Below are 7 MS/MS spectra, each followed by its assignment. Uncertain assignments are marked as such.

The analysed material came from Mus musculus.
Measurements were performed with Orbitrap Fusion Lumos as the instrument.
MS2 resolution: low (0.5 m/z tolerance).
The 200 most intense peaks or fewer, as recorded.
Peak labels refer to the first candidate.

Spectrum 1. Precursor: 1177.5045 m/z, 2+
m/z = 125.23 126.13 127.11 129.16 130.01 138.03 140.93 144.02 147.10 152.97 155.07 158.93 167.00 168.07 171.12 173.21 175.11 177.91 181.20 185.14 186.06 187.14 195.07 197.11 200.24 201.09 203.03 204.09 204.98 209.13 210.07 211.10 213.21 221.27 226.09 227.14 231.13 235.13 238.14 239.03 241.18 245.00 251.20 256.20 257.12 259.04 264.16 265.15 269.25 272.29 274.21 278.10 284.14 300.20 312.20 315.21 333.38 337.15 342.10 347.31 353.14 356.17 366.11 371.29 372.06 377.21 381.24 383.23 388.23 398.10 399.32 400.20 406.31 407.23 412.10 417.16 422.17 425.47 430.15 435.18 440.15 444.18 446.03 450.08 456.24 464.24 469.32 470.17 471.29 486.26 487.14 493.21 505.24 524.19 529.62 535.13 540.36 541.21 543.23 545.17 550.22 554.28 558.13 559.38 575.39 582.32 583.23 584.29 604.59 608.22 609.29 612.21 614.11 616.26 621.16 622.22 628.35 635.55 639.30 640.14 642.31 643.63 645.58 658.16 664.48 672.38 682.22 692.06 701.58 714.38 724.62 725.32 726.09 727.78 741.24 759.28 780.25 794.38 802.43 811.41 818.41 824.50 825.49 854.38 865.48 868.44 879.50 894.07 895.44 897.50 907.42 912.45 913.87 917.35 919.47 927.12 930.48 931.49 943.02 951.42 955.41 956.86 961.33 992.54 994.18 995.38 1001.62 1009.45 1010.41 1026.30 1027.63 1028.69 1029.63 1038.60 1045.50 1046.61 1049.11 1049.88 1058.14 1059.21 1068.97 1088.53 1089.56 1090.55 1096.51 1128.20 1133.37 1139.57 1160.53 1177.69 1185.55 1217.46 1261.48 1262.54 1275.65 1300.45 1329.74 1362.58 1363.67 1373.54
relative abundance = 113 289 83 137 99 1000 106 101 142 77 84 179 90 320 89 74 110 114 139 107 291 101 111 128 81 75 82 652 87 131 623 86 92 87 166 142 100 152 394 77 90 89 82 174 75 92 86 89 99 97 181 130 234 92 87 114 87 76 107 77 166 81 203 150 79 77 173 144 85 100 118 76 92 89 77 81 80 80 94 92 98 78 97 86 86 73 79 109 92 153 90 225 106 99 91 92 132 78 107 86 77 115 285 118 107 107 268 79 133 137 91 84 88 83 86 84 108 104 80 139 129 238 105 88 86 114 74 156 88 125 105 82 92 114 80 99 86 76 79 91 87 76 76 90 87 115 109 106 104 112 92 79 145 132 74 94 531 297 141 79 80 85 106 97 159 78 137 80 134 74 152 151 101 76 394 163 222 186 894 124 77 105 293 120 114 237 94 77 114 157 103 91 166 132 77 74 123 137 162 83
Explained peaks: no ion series assigned
Best match: no confident match

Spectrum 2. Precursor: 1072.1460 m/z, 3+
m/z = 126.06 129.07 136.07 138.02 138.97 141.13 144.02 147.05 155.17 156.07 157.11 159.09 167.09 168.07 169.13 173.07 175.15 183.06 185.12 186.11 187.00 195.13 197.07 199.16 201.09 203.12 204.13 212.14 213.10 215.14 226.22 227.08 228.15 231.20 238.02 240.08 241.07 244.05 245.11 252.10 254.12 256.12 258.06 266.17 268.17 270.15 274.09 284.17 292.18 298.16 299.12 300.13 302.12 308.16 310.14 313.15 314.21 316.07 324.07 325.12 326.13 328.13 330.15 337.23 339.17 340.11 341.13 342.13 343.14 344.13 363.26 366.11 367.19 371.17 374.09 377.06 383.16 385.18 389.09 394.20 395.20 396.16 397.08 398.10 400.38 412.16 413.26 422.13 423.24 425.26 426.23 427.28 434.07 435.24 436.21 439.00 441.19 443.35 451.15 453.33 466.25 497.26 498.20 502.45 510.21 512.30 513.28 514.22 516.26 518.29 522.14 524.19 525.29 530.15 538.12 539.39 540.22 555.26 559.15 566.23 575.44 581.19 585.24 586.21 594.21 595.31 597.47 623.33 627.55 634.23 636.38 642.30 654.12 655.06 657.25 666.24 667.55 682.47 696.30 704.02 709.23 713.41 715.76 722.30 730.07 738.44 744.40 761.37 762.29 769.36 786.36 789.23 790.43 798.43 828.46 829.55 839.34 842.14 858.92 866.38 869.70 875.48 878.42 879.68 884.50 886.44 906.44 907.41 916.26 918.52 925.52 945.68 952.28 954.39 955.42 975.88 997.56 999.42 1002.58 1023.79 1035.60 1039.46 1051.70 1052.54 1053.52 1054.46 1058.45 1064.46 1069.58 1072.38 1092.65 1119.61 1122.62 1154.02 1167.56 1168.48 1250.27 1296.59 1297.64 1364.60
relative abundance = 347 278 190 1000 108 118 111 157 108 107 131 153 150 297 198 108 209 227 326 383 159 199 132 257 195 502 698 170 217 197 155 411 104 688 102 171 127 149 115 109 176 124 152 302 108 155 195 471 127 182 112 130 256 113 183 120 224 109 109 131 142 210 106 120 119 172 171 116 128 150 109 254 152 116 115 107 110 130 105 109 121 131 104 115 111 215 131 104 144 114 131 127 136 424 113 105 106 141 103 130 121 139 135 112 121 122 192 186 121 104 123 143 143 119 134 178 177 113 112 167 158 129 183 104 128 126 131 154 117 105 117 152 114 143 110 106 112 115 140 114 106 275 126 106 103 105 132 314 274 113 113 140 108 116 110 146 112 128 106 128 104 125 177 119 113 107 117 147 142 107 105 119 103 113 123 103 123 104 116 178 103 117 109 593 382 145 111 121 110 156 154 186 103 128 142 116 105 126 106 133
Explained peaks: no ion series assigned
Best match: no peptide assigned

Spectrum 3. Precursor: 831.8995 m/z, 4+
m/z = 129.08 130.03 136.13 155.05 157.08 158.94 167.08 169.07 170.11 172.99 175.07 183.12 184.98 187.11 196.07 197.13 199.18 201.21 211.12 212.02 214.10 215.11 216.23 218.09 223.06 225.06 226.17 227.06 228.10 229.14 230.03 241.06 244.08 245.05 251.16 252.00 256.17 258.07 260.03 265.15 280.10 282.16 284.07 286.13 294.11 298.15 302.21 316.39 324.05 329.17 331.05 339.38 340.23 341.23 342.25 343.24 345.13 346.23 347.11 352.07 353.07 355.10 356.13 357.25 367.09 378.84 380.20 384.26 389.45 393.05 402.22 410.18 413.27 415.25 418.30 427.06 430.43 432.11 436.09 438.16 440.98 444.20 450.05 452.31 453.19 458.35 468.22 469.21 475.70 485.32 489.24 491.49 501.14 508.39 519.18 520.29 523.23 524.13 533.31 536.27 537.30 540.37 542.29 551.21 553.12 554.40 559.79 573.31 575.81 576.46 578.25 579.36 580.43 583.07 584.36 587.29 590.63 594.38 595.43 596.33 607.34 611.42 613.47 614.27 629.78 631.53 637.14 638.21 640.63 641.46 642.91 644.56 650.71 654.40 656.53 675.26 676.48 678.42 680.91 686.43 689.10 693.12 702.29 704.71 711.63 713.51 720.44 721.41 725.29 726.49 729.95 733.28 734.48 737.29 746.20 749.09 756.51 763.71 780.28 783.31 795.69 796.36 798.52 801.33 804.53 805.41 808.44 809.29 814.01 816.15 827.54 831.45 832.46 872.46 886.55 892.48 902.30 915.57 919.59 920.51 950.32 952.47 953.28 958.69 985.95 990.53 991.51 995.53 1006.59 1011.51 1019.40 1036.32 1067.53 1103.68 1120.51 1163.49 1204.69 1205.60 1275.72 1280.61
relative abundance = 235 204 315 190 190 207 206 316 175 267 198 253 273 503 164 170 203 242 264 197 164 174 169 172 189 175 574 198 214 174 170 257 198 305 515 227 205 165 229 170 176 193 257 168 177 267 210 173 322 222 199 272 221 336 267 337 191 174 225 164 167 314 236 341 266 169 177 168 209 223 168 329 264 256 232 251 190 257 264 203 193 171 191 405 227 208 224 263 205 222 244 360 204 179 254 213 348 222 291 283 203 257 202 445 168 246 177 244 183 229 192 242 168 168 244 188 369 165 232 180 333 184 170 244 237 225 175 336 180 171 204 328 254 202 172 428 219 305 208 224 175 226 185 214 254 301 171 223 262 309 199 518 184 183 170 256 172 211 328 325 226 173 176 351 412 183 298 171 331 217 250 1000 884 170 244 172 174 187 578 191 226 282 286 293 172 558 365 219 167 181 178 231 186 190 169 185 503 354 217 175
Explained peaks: no ion series assigned
Best match: no confident match

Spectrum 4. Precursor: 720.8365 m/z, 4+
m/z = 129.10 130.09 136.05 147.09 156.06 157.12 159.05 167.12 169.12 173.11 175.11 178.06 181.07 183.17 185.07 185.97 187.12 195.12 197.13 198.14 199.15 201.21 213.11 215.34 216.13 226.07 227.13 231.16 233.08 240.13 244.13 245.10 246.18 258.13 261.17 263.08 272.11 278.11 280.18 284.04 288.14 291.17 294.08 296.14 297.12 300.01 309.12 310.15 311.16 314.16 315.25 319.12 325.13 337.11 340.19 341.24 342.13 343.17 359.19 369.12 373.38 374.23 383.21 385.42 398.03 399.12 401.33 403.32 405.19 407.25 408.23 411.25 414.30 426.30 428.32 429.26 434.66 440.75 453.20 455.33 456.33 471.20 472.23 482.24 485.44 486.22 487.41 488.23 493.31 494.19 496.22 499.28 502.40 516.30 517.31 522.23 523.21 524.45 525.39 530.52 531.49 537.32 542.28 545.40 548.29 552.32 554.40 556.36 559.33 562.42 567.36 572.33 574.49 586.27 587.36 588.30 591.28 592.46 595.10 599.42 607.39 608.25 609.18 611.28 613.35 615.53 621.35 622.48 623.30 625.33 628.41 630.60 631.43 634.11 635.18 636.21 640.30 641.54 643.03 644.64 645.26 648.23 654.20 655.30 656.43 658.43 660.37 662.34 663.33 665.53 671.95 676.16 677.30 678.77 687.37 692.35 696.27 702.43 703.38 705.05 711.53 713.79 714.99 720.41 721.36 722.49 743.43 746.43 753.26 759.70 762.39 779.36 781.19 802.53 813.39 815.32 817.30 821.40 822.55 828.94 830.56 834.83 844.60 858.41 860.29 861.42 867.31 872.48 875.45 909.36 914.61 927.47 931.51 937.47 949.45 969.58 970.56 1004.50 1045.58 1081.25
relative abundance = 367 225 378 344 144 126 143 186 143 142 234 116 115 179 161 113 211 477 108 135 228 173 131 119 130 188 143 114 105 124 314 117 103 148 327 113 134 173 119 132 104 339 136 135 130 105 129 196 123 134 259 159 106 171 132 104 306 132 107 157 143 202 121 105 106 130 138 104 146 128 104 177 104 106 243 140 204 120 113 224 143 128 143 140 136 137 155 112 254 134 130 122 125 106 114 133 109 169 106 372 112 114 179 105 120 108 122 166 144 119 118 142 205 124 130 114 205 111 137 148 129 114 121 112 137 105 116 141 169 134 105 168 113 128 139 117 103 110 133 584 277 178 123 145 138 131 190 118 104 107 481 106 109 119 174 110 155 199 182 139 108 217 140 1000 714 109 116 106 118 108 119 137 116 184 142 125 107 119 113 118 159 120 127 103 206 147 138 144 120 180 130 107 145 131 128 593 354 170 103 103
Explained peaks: 195.12 b2; 129.10 y1-18; 147.09 y1; 261.17 y2; 244.13 y4(2+) or y2-17; 342.13 b3; 315.25 b6(2+); 455.33 b4; 713.79 b15-98(2+); 574.49 y5; 374.23 y3; 167.12 a2; 802.53 y7; 542.28 b5; 687.37 y6; 487.41 y4; 931.51 y8; 314.16 a3; 611.28 b6-18; 1045.58 y9
Best match: GHFLSSGS[Phospho]GMAHTSSPLTNEDLSLINK (20%); or GHFLSSGSGMAHTSS[Phospho]PLTNEDLSLINK (20%); or GHFLSS[Phospho]GSGMAHTSSPLTNEDLSLINK (15%); or GHFLSSGSGMAHTS[Phospho]SPLTNEDLSLINK (15%)

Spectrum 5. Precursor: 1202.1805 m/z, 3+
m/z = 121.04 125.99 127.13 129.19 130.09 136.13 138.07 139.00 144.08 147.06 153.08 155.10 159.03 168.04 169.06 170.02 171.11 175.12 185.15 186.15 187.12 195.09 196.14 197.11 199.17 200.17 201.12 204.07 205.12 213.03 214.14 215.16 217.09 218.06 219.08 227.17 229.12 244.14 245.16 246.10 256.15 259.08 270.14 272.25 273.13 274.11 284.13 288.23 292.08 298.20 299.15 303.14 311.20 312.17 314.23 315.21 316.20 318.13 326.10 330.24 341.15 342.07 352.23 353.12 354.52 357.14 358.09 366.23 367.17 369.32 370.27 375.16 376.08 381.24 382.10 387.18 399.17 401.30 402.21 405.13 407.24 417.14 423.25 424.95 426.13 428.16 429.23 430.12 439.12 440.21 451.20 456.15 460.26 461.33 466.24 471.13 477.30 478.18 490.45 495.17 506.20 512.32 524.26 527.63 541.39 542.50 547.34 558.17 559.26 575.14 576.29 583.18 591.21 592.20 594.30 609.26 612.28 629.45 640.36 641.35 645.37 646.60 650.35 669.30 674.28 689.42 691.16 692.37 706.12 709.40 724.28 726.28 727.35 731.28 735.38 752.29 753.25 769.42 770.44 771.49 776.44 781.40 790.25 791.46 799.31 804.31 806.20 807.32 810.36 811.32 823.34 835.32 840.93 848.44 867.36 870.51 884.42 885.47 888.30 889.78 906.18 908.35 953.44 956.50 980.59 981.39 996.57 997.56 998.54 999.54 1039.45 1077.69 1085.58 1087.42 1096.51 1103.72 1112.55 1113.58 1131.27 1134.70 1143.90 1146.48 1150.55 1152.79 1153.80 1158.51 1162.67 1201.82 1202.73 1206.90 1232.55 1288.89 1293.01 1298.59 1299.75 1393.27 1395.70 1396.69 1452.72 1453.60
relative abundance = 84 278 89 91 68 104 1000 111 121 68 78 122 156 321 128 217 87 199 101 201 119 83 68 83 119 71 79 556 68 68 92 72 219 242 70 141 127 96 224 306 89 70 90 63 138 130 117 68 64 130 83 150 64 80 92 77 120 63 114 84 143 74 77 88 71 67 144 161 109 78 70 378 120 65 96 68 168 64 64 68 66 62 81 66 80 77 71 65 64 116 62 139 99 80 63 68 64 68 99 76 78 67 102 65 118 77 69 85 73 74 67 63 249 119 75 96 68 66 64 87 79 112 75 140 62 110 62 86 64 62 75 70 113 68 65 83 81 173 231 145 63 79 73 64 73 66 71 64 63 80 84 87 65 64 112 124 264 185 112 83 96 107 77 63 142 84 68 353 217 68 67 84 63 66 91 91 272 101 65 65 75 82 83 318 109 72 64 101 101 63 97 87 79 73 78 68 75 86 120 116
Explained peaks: no ion series assigned
Best match: no confident match

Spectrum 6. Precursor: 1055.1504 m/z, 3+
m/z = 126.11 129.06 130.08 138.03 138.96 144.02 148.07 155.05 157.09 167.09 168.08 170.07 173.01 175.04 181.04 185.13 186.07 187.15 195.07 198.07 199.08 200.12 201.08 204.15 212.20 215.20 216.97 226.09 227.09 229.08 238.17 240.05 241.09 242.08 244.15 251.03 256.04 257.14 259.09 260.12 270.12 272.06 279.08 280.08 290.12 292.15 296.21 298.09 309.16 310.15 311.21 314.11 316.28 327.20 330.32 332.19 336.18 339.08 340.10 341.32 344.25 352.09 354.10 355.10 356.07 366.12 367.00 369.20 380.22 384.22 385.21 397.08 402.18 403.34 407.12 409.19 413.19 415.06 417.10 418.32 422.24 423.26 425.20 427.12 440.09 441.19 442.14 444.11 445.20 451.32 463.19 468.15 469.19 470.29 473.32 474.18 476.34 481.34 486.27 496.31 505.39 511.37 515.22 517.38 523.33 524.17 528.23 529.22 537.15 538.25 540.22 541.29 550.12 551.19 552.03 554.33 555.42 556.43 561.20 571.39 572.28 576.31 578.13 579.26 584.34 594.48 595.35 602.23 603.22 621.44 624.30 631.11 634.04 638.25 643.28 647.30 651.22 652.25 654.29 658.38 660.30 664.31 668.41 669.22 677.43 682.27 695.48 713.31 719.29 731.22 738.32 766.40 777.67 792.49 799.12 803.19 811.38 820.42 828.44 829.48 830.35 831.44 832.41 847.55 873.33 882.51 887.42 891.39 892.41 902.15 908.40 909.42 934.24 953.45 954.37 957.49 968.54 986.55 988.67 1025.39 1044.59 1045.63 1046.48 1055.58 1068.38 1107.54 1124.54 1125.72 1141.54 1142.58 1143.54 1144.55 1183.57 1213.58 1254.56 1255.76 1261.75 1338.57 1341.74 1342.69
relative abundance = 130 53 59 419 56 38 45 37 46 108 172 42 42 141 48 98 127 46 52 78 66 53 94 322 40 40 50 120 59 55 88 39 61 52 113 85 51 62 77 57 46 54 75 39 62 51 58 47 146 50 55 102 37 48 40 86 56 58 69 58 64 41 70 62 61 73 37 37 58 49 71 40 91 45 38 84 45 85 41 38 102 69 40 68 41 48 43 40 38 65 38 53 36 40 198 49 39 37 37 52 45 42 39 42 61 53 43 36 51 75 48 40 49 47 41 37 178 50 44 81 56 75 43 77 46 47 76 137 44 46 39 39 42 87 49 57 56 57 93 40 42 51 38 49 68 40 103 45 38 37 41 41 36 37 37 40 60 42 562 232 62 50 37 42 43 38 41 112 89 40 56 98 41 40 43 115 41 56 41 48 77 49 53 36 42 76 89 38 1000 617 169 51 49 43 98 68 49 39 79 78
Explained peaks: 1141.54 y10; 1142.58 y10 13C; 828.44 y7; 829.48 y7 13C; 473.32 y4; 175.04 y1; 602.23 y5; 226.09 b4(2+); 957.49 y8; 891.39 b8-17; 1254.56 y11; 909.42 b9-98; 402.18 y3; 1124.54 y10-17; 571.39 y10(2+); 1341.74 y12; 1342.69 y12 13C; 579.26 b5; 354.10 b3; 1255.76 y11 13C; 908.40 b8; 474.18 y4 13C; 603.22 y5 13C; 173.01 b2; 1338.57 b12; 1125.72 y10-17 13C
Best match: ATT[Phospho]PQLTDVSEDLDQQSLPSEPEEALNR (65%); or AT[Phospho]TPQLTDVSEDLDQQSLPSEPEEALNR (20%); or ATTPQLT[Phospho]DVSEDLDQQSLPSEPEEALNR (5%)

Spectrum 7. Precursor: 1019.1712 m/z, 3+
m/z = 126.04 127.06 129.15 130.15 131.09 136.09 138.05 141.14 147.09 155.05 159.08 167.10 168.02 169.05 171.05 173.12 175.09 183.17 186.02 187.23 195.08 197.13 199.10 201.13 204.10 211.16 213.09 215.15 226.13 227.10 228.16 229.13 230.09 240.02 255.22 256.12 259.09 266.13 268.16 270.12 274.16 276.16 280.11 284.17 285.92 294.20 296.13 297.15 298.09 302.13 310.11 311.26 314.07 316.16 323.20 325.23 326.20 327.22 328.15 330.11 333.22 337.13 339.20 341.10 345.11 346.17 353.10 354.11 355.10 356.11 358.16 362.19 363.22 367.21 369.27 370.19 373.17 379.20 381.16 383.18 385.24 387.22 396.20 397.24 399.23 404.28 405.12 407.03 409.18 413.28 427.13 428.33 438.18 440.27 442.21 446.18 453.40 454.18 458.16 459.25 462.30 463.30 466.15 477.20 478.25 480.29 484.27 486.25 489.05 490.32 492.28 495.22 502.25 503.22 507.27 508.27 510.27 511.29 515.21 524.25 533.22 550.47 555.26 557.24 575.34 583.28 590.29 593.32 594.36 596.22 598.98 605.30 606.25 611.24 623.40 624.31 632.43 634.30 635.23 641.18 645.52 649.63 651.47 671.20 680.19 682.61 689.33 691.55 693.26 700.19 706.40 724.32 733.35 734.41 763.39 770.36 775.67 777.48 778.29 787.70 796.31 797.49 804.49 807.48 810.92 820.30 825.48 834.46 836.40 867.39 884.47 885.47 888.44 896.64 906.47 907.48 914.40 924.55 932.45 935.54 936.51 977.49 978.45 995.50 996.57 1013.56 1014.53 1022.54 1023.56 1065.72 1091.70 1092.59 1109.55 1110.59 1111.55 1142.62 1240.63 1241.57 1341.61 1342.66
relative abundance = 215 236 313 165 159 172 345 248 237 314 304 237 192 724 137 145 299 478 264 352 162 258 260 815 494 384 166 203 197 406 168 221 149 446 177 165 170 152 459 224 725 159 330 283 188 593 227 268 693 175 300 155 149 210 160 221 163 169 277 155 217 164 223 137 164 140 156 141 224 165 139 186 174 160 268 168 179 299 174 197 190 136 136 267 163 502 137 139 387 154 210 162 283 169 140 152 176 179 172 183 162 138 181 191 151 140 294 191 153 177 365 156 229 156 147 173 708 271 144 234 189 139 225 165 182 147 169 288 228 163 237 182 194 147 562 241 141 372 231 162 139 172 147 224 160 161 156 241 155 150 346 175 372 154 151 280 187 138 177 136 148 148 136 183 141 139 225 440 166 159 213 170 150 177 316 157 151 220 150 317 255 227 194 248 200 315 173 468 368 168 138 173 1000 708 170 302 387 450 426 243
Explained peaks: 1109.55 y11; 510.27 b5-98; 1110.59 y11 13C; 404.28 y4; 1022.54 y10 or b9; 834.46 y8; 1341.61 y13; 1240.63 y12; 634.30 y6; 733.35 y7; 187.23 a2; 935.54 y9; 1013.56 p-18(3+); 175.09 y1; 284.17 b3-98; 511.29 b5-98 13C; 197.13 b2-18; 825.48 b8-98; 333.22 y3; 215.15 b2; 533.22 y5; 1092.59 b11-98 or y11-17; 590.29 b5-18; 276.16 y2; 734.41 y7 13C; 405.12 y4 13C
Best match: TLS[Phospho]PETITVAPAVGPLSTMSSTTVTEAGTR (85%)
Molecular formula: C126H216N33O50PS; Intensity explained: 19%